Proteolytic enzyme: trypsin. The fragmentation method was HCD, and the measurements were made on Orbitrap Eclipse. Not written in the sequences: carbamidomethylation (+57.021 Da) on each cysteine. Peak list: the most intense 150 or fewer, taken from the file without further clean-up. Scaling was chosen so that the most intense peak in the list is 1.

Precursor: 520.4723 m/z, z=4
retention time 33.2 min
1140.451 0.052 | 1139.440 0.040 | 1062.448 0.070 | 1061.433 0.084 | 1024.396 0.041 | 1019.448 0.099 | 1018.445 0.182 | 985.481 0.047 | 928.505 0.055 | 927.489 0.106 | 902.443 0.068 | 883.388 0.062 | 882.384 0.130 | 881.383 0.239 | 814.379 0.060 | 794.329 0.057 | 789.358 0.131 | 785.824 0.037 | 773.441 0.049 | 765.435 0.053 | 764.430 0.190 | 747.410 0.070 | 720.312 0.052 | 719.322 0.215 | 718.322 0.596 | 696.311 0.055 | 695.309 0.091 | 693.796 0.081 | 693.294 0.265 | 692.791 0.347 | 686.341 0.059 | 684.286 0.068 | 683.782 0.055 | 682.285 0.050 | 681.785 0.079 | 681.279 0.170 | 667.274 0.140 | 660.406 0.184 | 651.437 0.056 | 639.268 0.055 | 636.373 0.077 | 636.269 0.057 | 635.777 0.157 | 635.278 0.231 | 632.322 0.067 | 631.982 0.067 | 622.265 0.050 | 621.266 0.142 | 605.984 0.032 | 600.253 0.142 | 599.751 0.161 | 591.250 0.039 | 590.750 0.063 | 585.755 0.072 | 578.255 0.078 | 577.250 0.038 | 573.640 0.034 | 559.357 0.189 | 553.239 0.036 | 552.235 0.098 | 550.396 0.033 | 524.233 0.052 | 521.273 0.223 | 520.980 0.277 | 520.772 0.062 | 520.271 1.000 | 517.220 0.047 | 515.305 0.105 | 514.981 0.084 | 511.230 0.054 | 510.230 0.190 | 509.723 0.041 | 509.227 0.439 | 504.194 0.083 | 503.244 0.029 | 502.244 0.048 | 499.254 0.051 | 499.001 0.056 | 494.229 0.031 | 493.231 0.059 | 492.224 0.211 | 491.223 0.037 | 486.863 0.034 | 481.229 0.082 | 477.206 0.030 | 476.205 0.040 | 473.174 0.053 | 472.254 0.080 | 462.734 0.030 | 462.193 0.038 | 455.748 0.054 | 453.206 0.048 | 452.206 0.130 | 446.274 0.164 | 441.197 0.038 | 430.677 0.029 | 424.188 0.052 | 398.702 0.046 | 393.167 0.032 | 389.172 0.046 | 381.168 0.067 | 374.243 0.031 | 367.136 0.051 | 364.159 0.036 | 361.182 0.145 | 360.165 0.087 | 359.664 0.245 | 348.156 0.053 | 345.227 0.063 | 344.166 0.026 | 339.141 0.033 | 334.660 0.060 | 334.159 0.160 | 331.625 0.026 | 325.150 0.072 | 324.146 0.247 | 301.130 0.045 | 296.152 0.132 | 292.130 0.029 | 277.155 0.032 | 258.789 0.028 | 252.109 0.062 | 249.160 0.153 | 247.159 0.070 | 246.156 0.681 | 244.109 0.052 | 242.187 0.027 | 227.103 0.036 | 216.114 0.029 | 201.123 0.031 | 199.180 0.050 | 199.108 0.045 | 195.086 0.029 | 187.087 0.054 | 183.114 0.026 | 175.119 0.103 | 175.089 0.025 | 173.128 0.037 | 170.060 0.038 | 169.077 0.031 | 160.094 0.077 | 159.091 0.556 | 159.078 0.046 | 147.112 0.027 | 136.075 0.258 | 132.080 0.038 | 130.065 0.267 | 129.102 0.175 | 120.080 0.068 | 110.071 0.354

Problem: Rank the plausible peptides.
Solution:
#1 HWGAGWDGGHHYPEMDAR, almost certain, 99%

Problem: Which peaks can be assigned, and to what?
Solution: 110.071 is imm H; 136.075 is imm Y; 159.091 is imm W; 160.094 is imm W+i; 175.119 is y1; 195.086 is int. GH; 199.108 is int. PE-28; 216.114 is int. WG-28; 227.103 is int. PE; 244.109 is int. WG; 246.156 is y2; 247.159 is y2+i; 252.109 is int. GGH; 296.152 is a2; 301.130 is int. HY; 324.146 is b2; 325.150 is b2+i; 348.156 is b6(2+); 359.664 is y6(2+); 360.165 is y6(2+)+i; 361.182 is y3; 367.136 is int. DGGH; 381.168 is b3; 389.172 is int. GGHH; 441.197 is y7(2+); 452.206 is b4; 453.206 is b4+i; 462.193 is y12(3+); 473.174 is int. PEMD; 481.229 is a5; 492.224 is y4; 493.231 is y4+i; 509.227 is b5; 510.230 is b5+i; 511.230 is b5+2i; 578.255 is y9(2+); 590.750 is b11-18(2+); 591.250 is b11-18(2+)+i; 599.751 is b11(2+); 600.253 is b11(2+)+i; 621.266 is y5; 622.265 is y5+i; 635.278 is y11(2+); 635.777 is y11(2+)+i; 681.279 is b12(2+); 681.785 is b12(2+)+i; 682.285 is b12(2+)+2i; 683.782 is y12-18(2+); 684.286 is y12-17(2+); 692.791 is y12(2+); 693.294 is y12(2+)+i; 693.796 is y12(2+)+2i; 695.309 is b6; 696.311 is b6+i; 718.322 is y6; 719.322 is y6+i; 785.824 is y13(2+); 794.329 is b14(2+); 881.383 is y7; 882.384 is y7+i; 883.388 is y7+2i; 1018.445 is y8; 1019.448 is y8+i; 1061.433 is b10
Likely interfering peptide: IKGCTDNLTLTVAR/3 at m/z 521.28, with 242.187 is b2; 345.227 is y3; 446.274 is y4; 559.357 is y5; 660.406 is y6; 789.358 is b7; 902.443 is b8